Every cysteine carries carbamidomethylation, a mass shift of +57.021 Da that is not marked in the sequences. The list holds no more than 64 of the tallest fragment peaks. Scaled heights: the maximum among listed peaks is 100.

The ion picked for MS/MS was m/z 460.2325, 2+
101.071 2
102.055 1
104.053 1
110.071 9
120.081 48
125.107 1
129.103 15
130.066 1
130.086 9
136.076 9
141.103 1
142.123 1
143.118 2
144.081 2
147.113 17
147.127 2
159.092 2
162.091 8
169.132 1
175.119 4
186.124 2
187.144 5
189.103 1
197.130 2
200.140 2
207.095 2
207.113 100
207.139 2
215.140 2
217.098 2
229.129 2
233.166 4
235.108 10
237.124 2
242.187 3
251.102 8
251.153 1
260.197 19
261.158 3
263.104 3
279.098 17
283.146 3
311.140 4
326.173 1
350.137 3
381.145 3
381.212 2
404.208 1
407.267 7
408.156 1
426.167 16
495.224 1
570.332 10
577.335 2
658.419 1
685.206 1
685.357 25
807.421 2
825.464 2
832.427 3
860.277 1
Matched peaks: 147.11 y1; 260.20 y2; 407.27 y3; 570.33 y4; 685.36 y5; 832.43 y6; 235.11 b2; 350.14 b3; 129.10 y1-H2O; 130.09 y1-NH3; 242.19 y2-H2O; 217.10 b2-H2O; 207.11 a2; 233.17 int. FL-CO; 251.10 int. DY-CO; 261.16 int. FL; 263.10 int. FD; 279.10 int. DY; 283.15 int. YF-CO; 311.14 int. YF; 426.17 int. FDY; 120.08 immonium F; 136.08 immonium Y
Peptide matches:
  SFDYFLK, almost certain, 99%
Calculated monoisotopic mass: 918.4487 Da
Matched intensity: 81%
Cleavages seen: 6 of 6
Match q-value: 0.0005
Measured neutral mass: 918.450 Da
Residues whose order the peaks leave open: none

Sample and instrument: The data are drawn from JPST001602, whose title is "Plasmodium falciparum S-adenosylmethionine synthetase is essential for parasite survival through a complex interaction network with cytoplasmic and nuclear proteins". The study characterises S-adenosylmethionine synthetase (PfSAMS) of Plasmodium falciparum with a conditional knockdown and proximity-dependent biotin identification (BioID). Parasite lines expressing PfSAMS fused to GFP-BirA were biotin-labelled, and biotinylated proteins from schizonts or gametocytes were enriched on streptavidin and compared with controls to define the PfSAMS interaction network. The sample: organism: Plasmodium falciparum; strain: NF54; extract: streptavidin pull-down of biotinylated proteins; method: nanoLC-MS/MS Orbitrap Exploris 480 DDA positive mode. Peptides were generated by digestion with trypsin. Precursors were fragmented using HCD.